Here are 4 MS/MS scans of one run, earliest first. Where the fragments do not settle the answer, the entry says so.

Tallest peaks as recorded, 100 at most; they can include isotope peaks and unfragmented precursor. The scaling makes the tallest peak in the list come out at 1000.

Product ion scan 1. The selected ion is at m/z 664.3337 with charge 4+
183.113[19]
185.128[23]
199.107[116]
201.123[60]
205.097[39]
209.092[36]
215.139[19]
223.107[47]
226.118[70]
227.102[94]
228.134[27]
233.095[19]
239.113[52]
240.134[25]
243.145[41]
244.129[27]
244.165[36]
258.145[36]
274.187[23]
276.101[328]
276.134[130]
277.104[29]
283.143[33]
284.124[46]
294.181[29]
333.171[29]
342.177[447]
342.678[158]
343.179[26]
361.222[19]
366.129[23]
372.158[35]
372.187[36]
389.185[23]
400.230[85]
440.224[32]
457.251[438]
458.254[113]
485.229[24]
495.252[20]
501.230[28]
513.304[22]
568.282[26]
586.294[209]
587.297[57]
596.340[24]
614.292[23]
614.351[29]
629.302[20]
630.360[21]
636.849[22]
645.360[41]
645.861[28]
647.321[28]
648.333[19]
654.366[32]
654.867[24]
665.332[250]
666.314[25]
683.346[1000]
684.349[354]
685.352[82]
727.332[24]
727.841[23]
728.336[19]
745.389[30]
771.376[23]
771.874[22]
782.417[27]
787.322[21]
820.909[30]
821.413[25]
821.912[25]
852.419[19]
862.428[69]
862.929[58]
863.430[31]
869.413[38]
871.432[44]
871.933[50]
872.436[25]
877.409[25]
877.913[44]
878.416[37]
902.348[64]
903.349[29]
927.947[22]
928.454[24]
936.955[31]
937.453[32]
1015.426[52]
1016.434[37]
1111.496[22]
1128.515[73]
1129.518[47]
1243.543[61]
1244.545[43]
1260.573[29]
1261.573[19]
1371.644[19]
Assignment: NKEENGN[Deamidated]DLIDKIGVTMVPEGPAGR
Reliability: 0.70
Other candidates: NKEEN[Deamidated]GNDLIDKIGVTMVPEGPAGR (0.25)
Localization is not certain.
Observed mass: 2653.306 Da
Peak identities under the best match:
683.346 → y7
342.177 → y7++
457.251 → y5
684.349 → y7 iso1
586.294 → y6
342.678 → y7++ iso1
199.107 → internal PE-CO
458.254 → y5 iso1
227.102 → internal PE
400.230 → y4
685.352 → y7 iso2
1128.515 → b10
226.118 → b2-NH3
862.428 → b16-H2O++
902.348 → b8
1243.543 → b11
201.123 → internal VT
862.929 → b16-H2O++ iso1
587.297 → y6 iso1
1015.426 → b9
871.933 → b16++ iso1
1129.518 → b10 iso1
284.124 → internal PEG
871.432 → b16++
1244.545 → b11 iso1
243.145 → b2
1016.434 → b9 iso1
209.092 → internal PE-H2O
258.145 → internal KE
372.187 → b3
440.224 → y5-NH3
937.453 → b17++ iso1
863.430 → b16-H2O++ iso2
936.955 → b17++
820.909 → b15++
333.171 → y7-H2O++
903.349 → b8 iso1
501.230 → b4
244.129 → internal DK
782.417 → y8
343.179 → y7++ iso2
568.282 → y6-H2O
240.134 → internal KE-H2O
666.314 → y7-NH3
821.912 → b15++ iso2
821.413 → b15++ iso1
872.436 → b16++ iso2
928.454 → b17-H2O++ iso1
771.376 → b14++
389.185 → internal GVTM
1111.496 → b10-NH3
927.947 → b17-H2O++
771.874 → b14++ iso1
787.322 → b7
1371.644 → b12
183.113 → internal VT-H2O
233.095 → internal TM

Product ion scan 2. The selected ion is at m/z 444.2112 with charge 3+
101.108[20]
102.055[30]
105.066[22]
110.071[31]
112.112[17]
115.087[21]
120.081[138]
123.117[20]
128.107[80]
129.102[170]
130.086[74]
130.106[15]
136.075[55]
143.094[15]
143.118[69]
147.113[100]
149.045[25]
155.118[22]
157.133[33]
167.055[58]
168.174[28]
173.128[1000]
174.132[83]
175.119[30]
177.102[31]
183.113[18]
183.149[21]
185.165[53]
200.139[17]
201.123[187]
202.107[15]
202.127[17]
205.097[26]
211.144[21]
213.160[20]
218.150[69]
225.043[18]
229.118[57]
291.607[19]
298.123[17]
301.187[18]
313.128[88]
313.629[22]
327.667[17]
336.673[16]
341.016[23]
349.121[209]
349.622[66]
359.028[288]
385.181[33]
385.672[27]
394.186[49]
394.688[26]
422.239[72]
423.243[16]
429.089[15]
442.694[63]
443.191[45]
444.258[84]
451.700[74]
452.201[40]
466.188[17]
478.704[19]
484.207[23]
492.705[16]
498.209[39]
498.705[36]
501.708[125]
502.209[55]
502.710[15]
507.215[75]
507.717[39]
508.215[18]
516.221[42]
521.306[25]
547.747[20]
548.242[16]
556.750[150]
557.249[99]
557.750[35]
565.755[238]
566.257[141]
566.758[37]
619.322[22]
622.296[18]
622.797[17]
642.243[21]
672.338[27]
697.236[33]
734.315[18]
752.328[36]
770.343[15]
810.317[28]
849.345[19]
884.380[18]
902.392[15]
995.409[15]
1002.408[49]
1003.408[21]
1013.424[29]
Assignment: SIVEDDLVGFAK with a calcium ion in place of two protons (+37.947 Da); the site is not settled
Reliability: 0.90
Observed mass: 1329.612 Da
Peak identities:
173.128 → a2
565.755 → y10++
201.123 → b2
129.102 → y1-H2O
556.750 → y10-H2O++
566.257 → y10++ iso1
120.081 → Imm-F
147.113 → y1
557.249 → y10-H2O++ iso1
174.132 → a2 iso1
507.215 → y9-H2O++
451.700 → y8++
130.086 → y1-NH3
422.239 → y4
218.150 → y2
229.118 → internal VE
185.165 → internal IV-CO
394.186 → y7++
516.221 → y9++
452.201 → y8++ iso1
507.717 → y9-H2O++ iso1
566.758 → y10++ iso2
557.750 → y10-H2O++ iso2
697.236 → b6
385.181 → y7-H2O++
177.102 → internal GF-CO
102.055 → Imm-E
1013.424 → y9-H2O
810.317 → b7
385.672 → y7-NH3++
394.688 → y7++ iso1
205.097 → internal GF
521.306 → y5
101.108 → Imm-K
213.160 → internal IV
622.296 → y11++
884.380 → y8-H2O
183.113 → y3++
508.215 → y9-H2O++ iso2
202.127 → b2 iso1
200.139 → y2-H2O
622.797 → y11++ iso1
423.243 → y4 iso1
902.392 → y8
770.343 → y7-NH3
130.106 → y1-H2O iso1

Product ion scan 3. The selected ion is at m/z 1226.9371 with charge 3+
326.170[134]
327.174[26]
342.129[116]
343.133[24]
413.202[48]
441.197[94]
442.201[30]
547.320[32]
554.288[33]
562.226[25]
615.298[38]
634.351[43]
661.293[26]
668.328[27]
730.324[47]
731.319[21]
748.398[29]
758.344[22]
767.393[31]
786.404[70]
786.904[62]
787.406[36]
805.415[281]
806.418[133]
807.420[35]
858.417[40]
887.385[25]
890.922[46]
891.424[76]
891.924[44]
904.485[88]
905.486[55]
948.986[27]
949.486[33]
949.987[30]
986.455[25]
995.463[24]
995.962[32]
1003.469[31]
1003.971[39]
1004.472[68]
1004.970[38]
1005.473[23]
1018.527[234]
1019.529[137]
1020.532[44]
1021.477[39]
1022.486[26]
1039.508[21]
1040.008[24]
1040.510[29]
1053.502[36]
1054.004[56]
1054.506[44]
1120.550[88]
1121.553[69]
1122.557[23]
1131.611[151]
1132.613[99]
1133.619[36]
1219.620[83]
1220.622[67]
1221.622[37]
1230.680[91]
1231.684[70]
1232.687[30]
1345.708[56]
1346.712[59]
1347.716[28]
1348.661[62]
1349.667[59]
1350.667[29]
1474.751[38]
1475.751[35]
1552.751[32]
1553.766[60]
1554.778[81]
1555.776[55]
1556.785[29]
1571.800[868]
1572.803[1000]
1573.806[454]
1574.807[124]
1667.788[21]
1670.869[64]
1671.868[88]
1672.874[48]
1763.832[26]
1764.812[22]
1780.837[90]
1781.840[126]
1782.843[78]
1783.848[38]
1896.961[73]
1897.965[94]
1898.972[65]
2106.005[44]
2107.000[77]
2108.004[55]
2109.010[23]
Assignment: IEKEDDKYVVEGFGGNPEVPEDVINVGNSGTTLR at M+2
Reliability: 0.95
Chemical formula: C159H250N42O58 | Theoretical neutral mass: 3675.7904 Da | Intensity explained: 94% | Bonds covered: 21 of 33 | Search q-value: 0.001 | Observed mass: 3677.789 Da (M+2 peak)
Peak identities:
1572.803 → y15 iso1
1571.800 → y15
1573.806 → y15 iso2
805.415 → y8
1018.527 → y10
1131.611 → y11
1019.529 → y10 iso1
326.170 → internal PEV
806.418 → y8 iso1
1781.840 → b16 iso1
1574.807 → y15 iso3
342.129 → internal PED
1132.613 → y11 iso1
441.197 → internal VPED
1897.965 → y18 iso1
1230.680 → y12
1780.837 → b16
1120.550 → b9
904.485 → y9
1671.868 → y16 iso1
1219.620 → b10
1554.778 → y15-NH3
1782.843 → b16 iso2
2107.000 → b19 iso1
891.424 → b16++ iso1
1896.961 → y18
1231.684 → y12 iso1
786.404 → y15++
1121.553 → b9 iso1
1004.472 → b8-H2O iso1
1220.622 → b10 iso1
1898.972 → y18 iso2
1670.869 → y16
1348.661 → b11
786.904 → y15++ iso1
1553.766 → b13 iso1
1346.712 → y13 iso1
1349.667 → b11 iso1
1054.004 → b19++ iso1
1345.708 → y13
2108.004 → b19 iso2
1555.776 → y15-NH3 iso1
905.486 → y9 iso1
1672.874 → y16 iso2
730.324 → b6
890.922 → b16++
1020.532 → y10 iso2
891.924 → b16++ iso2
2106.005 → b19
1054.506 → b19++ iso2
634.351 → y6
858.417 → b7
1021.477 → b8
1474.751 → y14
1783.848 → b16 iso3
615.298 → b5
1221.622 → b10 iso2
787.406 → y15++ iso2
1133.619 → y11 iso2
1053.502 → b19++
807.420 → y8 iso2
1475.751 → y14 iso1
949.486 → y18++ iso1
547.320 → y5
1552.751 → b13
995.962 → b18-NH3++ iso1
1003.469 → b8-H2O
1232.687 → y12 iso2
442.201 → internal VPED iso1
949.987 → y18++ iso2
1556.785 → y15-NH3 iso2
748.398 → y7
1350.667 → b11 iso2
1347.716 → y13 iso2
668.328 → internal PEDVIN
948.986 → y18++
1022.486 → b8 iso1
327.174 → internal PEV iso1
343.133 → internal PED iso1
995.463 → b18-NH3++
1122.557 → b9 iso2
2109.010 → b19 iso3
1005.473 → b8-H2O iso2

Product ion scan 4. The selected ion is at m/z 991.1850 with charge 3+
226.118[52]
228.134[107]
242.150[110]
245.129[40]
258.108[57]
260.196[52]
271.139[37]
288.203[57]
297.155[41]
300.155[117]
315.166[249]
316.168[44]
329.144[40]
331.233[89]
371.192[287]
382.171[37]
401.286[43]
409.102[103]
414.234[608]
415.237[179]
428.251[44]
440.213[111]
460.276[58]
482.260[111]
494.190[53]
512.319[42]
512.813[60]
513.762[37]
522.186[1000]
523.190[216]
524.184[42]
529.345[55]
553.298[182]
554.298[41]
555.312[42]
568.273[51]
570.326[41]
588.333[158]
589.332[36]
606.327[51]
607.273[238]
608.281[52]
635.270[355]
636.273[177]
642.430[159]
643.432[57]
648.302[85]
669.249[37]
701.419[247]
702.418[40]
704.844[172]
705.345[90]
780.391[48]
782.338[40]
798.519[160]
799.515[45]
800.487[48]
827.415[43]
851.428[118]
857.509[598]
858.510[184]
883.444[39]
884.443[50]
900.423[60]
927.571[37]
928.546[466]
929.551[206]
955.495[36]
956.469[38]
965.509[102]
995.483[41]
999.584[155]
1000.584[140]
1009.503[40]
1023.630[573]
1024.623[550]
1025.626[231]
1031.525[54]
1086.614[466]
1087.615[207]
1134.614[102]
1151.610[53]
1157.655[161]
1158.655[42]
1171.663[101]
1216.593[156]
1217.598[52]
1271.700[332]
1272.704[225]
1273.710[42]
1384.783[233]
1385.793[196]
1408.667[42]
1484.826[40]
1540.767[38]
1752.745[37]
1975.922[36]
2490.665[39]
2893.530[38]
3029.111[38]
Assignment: IPIIHDDM[Oxidation]EGTGIIMLAAVLASSSMAGLK at M+1
Reliability: 0.50
Observed mass: 2970.533 Da (M+1 peak)
Peak identities:
704.844 → b13++
851.428 → y9
1134.614 → y12
705.345 → b13++ iso1
648.302 → b12++
260.196 → y2
606.327 → y6
780.391 → y8
1408.667 → b13
883.444 → b16++

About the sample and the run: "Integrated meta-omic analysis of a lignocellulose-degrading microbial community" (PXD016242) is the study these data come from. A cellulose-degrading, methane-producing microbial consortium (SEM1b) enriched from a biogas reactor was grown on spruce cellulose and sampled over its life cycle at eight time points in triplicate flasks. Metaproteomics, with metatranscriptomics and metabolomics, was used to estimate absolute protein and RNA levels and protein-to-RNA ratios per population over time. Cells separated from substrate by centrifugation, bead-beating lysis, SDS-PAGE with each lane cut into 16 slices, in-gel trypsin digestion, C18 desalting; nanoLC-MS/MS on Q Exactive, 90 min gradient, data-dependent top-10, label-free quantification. Recorded for this sample: organism: SEM1b microbial consortium (Ruminiclostridium thermocellum, Coprothermobacter proteolyticus, Methanothermobacter thermautotrophicus and others); material: cells from culture; medium: spruce cellulose medium; time: 13 h. Enzyme used for proteolysis: trypsin. Run on Q Exactive, fragmented with HCD.